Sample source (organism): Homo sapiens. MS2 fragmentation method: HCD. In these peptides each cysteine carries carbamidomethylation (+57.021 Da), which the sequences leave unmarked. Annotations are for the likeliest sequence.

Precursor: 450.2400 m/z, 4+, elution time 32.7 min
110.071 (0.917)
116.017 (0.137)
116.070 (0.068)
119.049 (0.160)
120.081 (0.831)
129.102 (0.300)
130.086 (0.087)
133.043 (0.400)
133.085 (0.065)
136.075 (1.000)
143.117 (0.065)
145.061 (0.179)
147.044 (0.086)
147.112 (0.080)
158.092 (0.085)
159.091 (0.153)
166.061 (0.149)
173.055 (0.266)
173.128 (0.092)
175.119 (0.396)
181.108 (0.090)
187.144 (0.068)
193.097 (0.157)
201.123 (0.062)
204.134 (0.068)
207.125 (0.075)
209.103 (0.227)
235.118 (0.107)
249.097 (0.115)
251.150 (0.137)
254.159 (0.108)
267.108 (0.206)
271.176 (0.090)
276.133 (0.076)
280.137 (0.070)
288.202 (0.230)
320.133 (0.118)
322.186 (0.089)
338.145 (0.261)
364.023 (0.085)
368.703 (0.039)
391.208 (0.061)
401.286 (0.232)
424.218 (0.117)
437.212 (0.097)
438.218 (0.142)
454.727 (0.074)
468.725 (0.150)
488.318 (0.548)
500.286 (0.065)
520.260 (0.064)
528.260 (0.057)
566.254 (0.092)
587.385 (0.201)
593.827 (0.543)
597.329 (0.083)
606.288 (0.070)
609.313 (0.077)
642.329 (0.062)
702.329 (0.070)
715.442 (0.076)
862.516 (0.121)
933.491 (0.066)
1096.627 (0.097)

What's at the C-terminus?
R (arginine).

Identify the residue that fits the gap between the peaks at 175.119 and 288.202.
Here the gap is 113.083, a match for leucine or isoleucine (L/I) with its residue mass of 113.084.

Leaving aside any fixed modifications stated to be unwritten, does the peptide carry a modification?
Yes - carbamylation on the N-terminus.

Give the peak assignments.
175.119: y1, 288.202: y2, 401.286: y3, 488.318: y4, 587.385: y5, 715.442: y6, 862.516: y7, 500.286: y8(2+), 1096.627: y9, 173.055: b1, 702.329: b6, 468.725: b8(2+), 606.288: b10(2+), 158.092: y1-NH3, 271.176: y2-NH3, 145.061: a1, 173.128: SL-CO internal, 181.108: HA-CO internal, 201.123: SL internal, 207.125: PH-CO internal, 209.103: HA internal, 235.118: PH internal, 251.150: LH internal, 276.133: FQ internal, 280.137: AHA internal, 322.186: LHA internal, 609.313: PHFQV internal, 110.071: immonium H, 120.081: immonium F

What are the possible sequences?
1. (+43.01)-ELHAHAPHFQVSLLR, probable, 90%